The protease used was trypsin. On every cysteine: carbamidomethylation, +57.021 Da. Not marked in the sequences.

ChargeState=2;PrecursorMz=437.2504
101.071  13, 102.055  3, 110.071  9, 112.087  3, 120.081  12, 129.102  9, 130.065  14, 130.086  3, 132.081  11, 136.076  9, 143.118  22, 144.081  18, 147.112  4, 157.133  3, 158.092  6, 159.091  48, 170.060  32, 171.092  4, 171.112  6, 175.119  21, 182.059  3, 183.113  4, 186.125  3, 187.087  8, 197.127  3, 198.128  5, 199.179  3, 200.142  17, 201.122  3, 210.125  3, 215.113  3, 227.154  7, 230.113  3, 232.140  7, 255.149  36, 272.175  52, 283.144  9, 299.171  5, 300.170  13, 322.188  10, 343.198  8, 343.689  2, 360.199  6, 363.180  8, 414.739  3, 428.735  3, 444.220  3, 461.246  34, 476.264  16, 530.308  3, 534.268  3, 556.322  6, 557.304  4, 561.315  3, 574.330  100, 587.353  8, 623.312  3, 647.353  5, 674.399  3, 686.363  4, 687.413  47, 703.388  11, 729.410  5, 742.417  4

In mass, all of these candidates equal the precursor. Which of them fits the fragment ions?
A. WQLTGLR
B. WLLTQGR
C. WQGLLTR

WLLTQGR (B). Count the b and y ions that match: 2 for A, 7 for B and 2 for C.

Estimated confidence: 0.99
Fragment matches: 175.119 = y1; 232.140 = y2; 360.199 = y3; 461.246 = y4; 574.330 = y5; 687.413 = y6; 300.170 = b2; 158.092 = y1-NH3; 215.113 = y2-NH3; 444.220 = y4-NH3; 556.322 = y5-H2O; 557.304 = y5-NH3; 272.175 = a2; 428.735 = prec-NH3 2+; 230.113 = TQ internal; 343.198 = LTQ internal; 101.071 = imm. Q; 112.087 = imm. R-NH3; 159.091 = imm. W